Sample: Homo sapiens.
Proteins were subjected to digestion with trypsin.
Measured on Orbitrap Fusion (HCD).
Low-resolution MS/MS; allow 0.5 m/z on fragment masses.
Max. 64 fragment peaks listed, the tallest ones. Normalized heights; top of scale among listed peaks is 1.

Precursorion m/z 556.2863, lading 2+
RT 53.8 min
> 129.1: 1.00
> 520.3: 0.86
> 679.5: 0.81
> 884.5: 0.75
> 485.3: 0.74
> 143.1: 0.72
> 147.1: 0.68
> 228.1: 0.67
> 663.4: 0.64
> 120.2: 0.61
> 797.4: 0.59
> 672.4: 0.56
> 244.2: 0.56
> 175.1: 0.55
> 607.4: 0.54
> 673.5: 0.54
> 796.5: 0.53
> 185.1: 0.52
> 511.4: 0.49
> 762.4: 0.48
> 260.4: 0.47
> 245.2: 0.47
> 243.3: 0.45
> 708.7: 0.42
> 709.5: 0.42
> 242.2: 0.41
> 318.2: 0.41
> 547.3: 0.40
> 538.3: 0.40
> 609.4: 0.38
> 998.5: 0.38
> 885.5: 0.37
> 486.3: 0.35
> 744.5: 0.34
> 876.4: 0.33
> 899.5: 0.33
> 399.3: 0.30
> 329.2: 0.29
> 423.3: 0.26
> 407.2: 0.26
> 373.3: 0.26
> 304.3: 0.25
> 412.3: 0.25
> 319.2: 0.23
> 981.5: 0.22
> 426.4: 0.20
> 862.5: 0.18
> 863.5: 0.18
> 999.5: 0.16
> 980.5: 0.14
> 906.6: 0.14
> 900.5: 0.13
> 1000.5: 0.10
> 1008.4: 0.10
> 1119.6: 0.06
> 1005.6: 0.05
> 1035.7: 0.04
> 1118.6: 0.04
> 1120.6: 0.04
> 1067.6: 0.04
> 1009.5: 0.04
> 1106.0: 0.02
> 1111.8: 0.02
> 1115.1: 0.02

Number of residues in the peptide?
Number of residues: 10.

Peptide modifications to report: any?
No reportable modification.

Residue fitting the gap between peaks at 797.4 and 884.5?
Observed 87.1, residue mass 87.0, matched to serine (S).

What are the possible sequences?
* LNSGMAFMIK (0.99)

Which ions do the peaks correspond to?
[(120.2, "imm. F"), (129.1, "y1-H2O"), (147.1, "y1"), (228.1, "b2"), (260.4, "y2"), (373.3, "y3-H2O"), (399.3, "y7++"), (520.3, "y4-H2O"), (538.3, "y4"), (547.3, "precursor-H2O++"), (609.4, "y5"), (797.4, "y7"), (884.5, "y8"), (885.5, "y8 isotope"), (980.5, "y9-H2O"), (981.5, "y9-NH3"), (998.5, "y9"), (999.5, "y9 isotope")]